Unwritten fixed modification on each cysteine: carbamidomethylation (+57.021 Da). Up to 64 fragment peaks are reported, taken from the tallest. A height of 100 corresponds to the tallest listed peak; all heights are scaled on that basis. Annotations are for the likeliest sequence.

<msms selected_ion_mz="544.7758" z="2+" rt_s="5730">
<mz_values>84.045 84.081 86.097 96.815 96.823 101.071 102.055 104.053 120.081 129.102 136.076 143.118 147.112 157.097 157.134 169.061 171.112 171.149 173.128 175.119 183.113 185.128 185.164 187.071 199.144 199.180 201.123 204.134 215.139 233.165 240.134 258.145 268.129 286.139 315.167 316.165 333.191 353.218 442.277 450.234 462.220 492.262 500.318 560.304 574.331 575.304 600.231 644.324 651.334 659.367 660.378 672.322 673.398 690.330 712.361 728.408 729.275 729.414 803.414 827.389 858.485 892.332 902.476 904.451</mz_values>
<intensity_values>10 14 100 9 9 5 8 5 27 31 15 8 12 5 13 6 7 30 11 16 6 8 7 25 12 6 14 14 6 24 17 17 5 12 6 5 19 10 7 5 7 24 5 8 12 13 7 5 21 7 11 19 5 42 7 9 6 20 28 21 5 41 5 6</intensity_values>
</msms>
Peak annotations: 147.112: y1 +K | 204.134: y2 +G | 462.220: y4 +EE | 575.304: y5 +L | 690.330: y6 +S(fo) | 803.414: y7 +I | 902.476: y8 +V | 187.071: b2 +EG | 286.139: b3 +V | 129.102: y1-H2O | 315.167: y3-H2O | 672.322: y6-H2O | 169.061: b2-H2O | 268.129: b3-H2O | 102.055: a1 | 258.145: a3 | 84.045: imm E-H2O | 84.081: imm K-NH3 | 86.097: imm L/I
Candidate sequences:
#1 EGVIS(fo)LEEGK (0.90)
Chemical formula: C46H77N11O19 | Calculated monoisotopic mass: 1087.5397 Da | Mass error: -2.5 ppm | Explained intensity: 42% | Bonds covered: 7 of 9 | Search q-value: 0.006 | Observed mass: 1087.537 Da | Order not fixed by the main ion series: E1-G2

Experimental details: The enzyme used for digestion was trypsin. Mass spectrometer: Q Exactive. Fragmentation method: HCD.